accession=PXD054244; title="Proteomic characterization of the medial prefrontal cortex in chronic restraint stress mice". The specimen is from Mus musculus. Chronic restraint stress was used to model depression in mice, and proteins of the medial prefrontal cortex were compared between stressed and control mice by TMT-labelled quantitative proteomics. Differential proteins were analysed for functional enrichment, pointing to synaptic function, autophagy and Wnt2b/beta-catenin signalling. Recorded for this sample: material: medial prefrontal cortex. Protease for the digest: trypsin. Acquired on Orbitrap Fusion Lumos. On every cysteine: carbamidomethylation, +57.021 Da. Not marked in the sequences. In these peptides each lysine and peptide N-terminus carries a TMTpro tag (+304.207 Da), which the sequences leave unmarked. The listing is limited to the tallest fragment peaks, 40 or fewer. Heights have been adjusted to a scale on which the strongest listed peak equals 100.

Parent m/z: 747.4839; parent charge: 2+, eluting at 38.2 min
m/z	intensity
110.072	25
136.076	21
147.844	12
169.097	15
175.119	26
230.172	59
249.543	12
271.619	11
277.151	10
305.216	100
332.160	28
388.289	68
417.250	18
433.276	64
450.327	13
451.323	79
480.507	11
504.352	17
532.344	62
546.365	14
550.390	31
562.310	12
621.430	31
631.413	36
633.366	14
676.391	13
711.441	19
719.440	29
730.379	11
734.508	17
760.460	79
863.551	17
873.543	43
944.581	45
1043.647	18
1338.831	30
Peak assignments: [(305.216, "whole tag"), (451.323, "y1"), (760.460, "b4"), (433.276, "b1"), (532.344, "b2"), (944.581, "b6"), (873.543, "b5"), (631.413, "b3"), (621.430, "y3"), (550.390, "y2"), (1043.647, "b7"), (734.508, "y4"), (863.551, "y5"), (504.352, "a2")]
What it could be:
#1 QVVELAVK (99%)
Calculated monoisotopic mass: 1492.9474 Da | Precursor mass error: +3.9 ppm | Matched intensity: 57% | Backbone bonds with an ion: 7 of 7 | From protein: Citron Rho-interacting kinase (Cit, P49025) | Position in protein: 1128-1135 | Residues whose order the peaks leave open: none